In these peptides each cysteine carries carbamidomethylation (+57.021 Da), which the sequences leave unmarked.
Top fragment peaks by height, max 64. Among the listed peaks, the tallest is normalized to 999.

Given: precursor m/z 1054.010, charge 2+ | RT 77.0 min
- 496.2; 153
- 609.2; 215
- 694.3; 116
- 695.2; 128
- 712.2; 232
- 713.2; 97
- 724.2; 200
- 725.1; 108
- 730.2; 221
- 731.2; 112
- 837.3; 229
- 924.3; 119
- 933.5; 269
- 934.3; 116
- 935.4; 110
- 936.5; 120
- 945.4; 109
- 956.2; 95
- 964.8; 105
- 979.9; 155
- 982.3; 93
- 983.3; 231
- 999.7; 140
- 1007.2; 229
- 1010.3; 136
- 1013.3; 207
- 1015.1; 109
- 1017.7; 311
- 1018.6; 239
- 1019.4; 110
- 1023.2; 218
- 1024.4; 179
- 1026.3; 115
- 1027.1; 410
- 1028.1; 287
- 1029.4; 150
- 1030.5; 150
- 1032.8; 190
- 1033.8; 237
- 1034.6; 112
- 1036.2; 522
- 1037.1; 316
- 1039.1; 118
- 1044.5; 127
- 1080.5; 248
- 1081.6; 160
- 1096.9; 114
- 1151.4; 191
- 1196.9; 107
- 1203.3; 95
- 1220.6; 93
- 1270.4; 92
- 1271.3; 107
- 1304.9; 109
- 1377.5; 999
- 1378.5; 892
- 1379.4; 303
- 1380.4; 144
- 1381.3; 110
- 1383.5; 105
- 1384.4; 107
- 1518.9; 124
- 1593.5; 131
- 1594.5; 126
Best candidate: AAVQGSSEPEAGWLDLFSSR
Reliability: 0.99
Mods: none
Calculated mass: 2106.0018 Da
Matched intensity: 40%
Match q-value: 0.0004
Observed mass: 2106.005 Da
Order not shown by the fragments: A1-V3, Q4-S6, S7-E8, P9-E10, G12-W13, L16-R20
Labelled peaks:
- y4 or b6-H2O, 496.2
- y5, 609.2
- b8-H2O, 712.2
- y6, 724.2
- y6 isotope, 725.1
- b8, 730.2
- b8 isotope, 731.2
- y7, 837.3
- y17++, 933.5
- b10, 956.2
- b11-NH3, 1010.3
- y9, 1080.5
- y9 isotope, 1081.6
- y10, 1151.4
- b13, 1270.4
- y12, 1377.5
- y12 isotope, 1378.5
- b14, 1383.5
- b14 isotope, 1384.4
- y14, 1593.5

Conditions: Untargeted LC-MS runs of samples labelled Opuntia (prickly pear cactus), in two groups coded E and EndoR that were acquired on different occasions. Proteins were subjected to digestion with trypsin. Fragmented by CID. The fragment scans are low resolution (about ±0.5 m/z).